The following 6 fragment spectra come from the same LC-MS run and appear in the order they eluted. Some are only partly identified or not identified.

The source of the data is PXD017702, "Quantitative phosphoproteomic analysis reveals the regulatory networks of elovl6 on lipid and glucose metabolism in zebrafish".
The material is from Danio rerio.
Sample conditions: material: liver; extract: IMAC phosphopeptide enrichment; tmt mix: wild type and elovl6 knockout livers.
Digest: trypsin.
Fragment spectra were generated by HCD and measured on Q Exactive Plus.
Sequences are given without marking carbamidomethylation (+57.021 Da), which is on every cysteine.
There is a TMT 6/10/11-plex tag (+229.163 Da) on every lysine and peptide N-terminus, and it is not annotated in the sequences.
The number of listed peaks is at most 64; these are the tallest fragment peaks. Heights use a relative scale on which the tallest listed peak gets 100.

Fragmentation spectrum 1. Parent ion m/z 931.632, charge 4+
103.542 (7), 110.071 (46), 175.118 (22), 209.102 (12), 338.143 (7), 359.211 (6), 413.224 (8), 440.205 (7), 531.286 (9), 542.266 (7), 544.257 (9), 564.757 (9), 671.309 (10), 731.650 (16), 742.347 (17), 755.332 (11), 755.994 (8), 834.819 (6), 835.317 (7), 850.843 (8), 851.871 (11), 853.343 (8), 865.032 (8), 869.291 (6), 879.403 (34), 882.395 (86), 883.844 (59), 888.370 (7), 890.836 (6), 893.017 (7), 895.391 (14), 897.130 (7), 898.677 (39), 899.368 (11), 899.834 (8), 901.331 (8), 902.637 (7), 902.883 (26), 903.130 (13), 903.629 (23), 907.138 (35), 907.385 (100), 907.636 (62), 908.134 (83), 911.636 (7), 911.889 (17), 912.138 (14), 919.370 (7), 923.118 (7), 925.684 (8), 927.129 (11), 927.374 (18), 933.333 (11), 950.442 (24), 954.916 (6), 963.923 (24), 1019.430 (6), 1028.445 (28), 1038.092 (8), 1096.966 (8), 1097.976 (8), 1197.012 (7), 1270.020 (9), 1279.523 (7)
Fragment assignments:
y1 175.118
y3 413.224
y4 542.266
y5 671.309
y6 742.347
y7 879.403
y7^2 440.205
y8 950.442
y9^2 544.257
y15^2 851.871
y16^2 895.391
y17^2 963.923
y18^2 1028.445
y19^2 1096.966
y19^3 731.650
y20^3 755.332
y21^2 1197.012
y23^3 865.032
y27^3 1038.092
b12^2 834.819
y17-18^2 954.916
y18-18^2 1019.430
b13-17^2 890.836
b21-98^2 1270.020
p-98^4 907.138
p-18^4 927.129
p-17^4 927.374
internal EAH 338.143
imm H 110.071
b12^2 M+1 835.317
p-98^4 M+1 907.385
p-98^4 M+2 907.636
Candidate peptides:
1) QS(ph)STCEEAEEAHEHSGTEQAEHAHAEETHR [0.60]
2) QSS(ph)TCEEAEEAHEHSGTEQAEHAHAEETHR [0.25]
3) QSST(ph)CEEAEEAHEHSGTEQAEHAHAEETHR [0.10]
Too few site-determining ions to place the modification firmly.
Organism: Danio rerio

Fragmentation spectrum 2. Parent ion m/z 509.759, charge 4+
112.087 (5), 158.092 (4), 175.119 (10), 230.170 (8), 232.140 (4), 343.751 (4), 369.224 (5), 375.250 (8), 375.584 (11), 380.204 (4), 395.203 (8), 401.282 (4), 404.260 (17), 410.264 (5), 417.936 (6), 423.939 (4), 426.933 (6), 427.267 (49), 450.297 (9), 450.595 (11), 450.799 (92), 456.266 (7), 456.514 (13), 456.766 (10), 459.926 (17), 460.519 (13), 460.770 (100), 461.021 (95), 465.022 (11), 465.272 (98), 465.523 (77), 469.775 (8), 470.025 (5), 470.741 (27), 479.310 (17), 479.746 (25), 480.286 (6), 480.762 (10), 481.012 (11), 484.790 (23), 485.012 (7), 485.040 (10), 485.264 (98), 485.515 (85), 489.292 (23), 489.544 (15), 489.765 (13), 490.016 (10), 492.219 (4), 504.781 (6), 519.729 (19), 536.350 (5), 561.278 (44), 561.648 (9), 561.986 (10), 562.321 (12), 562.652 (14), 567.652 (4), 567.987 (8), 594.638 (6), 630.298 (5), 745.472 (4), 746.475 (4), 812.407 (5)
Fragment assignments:
y1 175.119
y2 232.140
y3 395.203
b2^2 343.751
b4^2 450.799
b5^2 479.310
b7^3 404.260
b8^3 459.926
y1-17 158.092
y5-98 561.278
y9-98^2 519.729
b10-18^2 812.407
p-98^4 485.264
imm R-17 112.087
intact tag 230.170
p-98^4 M+1 485.515
Candidate peptides:
1) VKVDGPRS(ph)PS(ph)YGR [0.99]
Modified residues: phosphorylation on S8 and phosphorylation on S10
Chemical formula: C77[13C]8H142N22[15N]2O29P2
Cleavages seen: 8 of 12
Stretches of unproven order: V1-K2, V3-D4, P6-R7, P9-S10

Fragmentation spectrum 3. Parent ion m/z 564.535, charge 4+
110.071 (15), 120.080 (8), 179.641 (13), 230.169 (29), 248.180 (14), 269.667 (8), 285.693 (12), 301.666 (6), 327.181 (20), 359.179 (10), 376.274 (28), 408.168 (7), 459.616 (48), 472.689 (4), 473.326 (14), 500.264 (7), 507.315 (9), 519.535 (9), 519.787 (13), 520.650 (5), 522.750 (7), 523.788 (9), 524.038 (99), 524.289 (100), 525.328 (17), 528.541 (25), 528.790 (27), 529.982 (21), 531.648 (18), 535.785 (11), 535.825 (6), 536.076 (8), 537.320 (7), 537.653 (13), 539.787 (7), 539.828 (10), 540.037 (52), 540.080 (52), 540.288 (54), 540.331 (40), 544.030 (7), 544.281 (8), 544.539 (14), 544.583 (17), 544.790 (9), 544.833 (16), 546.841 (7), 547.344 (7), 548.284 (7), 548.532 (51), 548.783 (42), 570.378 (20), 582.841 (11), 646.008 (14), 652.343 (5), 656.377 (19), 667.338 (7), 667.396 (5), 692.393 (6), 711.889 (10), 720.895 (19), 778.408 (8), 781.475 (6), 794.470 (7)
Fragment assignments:
y1 376.274
y2 507.315
y4 692.393
y5^2 525.328
y6^2 582.841
y7^2 656.377
y8^2 720.895
y9^2 778.408
b4^2 408.168
b5^2 472.689
y8-18^2 711.889
b3-98^2 301.666
b4-98^2 359.179
p-98^4 540.037
p-64^4 548.532
imm F 120.080
intact tag 230.169
p-98^4 M+1 540.288
p-64^4 M+1 548.783
Candidate peptides:
1) RM(ox)S(ph)DEFDKGQMK [0.99]
Modified residues: oxidation on M2 and phosphorylation on S3
Chemical formula: C84[13C]12H159N21[15N]3O31PS2
Cleavages seen: 8 of 11
Organism: Danio rerio
Stretches of unproven order: R1-S3, G9-Q10

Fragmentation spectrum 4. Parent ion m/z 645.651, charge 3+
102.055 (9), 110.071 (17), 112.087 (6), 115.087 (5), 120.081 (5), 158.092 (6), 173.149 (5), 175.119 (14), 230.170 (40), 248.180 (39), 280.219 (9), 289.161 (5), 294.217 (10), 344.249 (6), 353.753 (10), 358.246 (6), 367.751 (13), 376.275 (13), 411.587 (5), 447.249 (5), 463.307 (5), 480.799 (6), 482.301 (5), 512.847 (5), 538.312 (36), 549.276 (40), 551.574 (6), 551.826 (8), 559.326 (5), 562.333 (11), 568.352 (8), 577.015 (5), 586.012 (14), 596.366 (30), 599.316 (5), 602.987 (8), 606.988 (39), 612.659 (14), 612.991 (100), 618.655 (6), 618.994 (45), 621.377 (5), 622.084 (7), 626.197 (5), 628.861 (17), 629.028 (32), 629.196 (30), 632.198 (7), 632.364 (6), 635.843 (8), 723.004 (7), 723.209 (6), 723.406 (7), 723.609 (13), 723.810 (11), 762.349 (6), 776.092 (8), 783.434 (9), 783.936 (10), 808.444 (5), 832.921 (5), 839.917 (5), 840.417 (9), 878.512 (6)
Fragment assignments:
y1 175.119
y3 289.161
y5 549.276
b1^2 294.217
b2^2 367.751
b4^2 480.799
b5^2 538.312
y1-17 158.092
y8-98 762.349
p-98^3 612.991
imm E 102.055
imm R-17 112.087
imm F 120.081
intact tag 230.170
Candidate peptides:
1) KFPEDGSS(ph)PYGGR [0.80]
2) KFPEDGS(ph)SPYGGR [0.15]
Too few site-determining ions to place the modification firmly.
Organism: Danio rerio

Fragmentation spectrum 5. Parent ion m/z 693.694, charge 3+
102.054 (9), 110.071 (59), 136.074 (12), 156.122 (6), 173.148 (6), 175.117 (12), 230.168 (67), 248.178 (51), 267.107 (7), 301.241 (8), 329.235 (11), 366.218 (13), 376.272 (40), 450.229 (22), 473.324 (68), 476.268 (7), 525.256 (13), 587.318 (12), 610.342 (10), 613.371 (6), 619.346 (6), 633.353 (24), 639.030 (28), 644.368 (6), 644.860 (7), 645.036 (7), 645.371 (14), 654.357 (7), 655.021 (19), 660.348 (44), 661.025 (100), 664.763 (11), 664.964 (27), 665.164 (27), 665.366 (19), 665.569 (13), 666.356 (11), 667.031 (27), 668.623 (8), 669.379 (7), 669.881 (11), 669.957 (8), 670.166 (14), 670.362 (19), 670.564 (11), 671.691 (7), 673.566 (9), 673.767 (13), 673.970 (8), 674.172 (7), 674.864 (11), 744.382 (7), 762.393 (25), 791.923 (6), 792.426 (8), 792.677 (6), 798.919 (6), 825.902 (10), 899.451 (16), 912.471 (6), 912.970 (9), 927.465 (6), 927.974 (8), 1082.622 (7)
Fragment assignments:
y1 376.272
y2 473.324
y3 633.353
y4 762.393
y5 899.451
y5^2 450.229
y4-18 744.382
b6-18^2 525.256
b7-98 1082.622
b8-98^2 610.342
b9-98^2 674.864
p-98^3 661.025
imm E 102.054
imm H 110.071
intact tag 230.168
Candidate peptides:
1) RWS(ph)VQTIHECPK [0.65]
2) RWSVQT(ph)IHECPK [0.25]
Too few site-determining ions to place the modification firmly.
Organism: Danio rerio

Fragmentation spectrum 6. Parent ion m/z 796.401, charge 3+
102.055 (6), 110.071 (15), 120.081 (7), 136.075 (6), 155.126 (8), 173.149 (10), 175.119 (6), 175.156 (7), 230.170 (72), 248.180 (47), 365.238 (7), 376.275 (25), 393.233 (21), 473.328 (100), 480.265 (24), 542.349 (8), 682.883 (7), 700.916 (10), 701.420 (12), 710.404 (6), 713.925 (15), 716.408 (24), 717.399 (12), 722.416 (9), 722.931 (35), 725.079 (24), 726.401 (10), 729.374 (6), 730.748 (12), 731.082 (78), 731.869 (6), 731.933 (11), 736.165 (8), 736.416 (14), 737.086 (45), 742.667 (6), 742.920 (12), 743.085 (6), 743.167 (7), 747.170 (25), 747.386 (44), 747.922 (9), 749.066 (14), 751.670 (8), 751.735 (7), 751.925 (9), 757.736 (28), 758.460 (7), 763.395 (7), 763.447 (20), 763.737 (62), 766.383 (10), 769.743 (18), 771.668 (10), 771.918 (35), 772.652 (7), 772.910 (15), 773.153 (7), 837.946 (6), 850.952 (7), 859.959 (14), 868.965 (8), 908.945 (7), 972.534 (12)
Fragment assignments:
y1 376.275
y2 473.328
y5 758.460
y9^2 771.918
b1 393.233
b2 480.265
b8^2 731.869
y3-18 542.349
y9-98^2 722.931
b5-98 747.386
b8-98^2 682.883
b9-98^2 766.383
b12-98^2 908.945
a1 365.238
p-98^3 763.737
imm Y 136.075
intact tag 230.170
Candidate peptides:
1) YSPTS(ph)PKYS(ph)PTSPK [0.80]
2) YSPTS(ph)PKYSPTS(ph)PK [0.15]
Too few site-determining ions to place the modification firmly.
Organism: Danio rerio